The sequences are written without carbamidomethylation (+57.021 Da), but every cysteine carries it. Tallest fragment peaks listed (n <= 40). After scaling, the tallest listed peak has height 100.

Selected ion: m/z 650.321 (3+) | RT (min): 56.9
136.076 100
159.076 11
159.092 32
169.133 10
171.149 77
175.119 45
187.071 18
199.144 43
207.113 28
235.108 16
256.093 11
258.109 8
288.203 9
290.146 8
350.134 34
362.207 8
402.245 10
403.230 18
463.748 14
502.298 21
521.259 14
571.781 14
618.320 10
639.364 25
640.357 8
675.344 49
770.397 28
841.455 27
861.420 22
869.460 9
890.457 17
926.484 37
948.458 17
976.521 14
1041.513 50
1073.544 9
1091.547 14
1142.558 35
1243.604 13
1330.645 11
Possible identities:
1. VVYADASTTN(deam)GVMHVIDR, probability 99%
Elemental formula: C83H133N23O29S
Calculated mass: 1947.9360 Da
Explained intensity: 73%
Protein's organism: Dreissena polymorpha
Observed mass: 1947.941 Da
Stretches of unproven order: A4-A6
Peak labels:
- Imm-Y, 136.076
- int(AS), 159.076
- a2, 171.149
- y1, 175.119
- int(AD), 187.071
- b2, 199.144
- int(YA-CO), 207.113
- int(YA), 235.108
- int(ADA), 258.109
- y2, 290.146
- int(YAD), 350.134
- b3, 362.207
- y3, 403.230
- y8 2+, 463.748
- y4, 502.298
- y9 2+, 521.259
- y10 2+, 571.781
- y5, 639.364
- y6, 770.397
- y7, 869.460
- y8, 926.484
- y9, 1041.513
- y10, 1142.558
- y11, 1243.604
- y12, 1330.645

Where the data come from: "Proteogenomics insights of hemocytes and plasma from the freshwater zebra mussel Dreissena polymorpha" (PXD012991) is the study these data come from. The sample was taken from Dreissena polymorpha. The proteins had been digested by trypsin. The instrument was Q Exactive.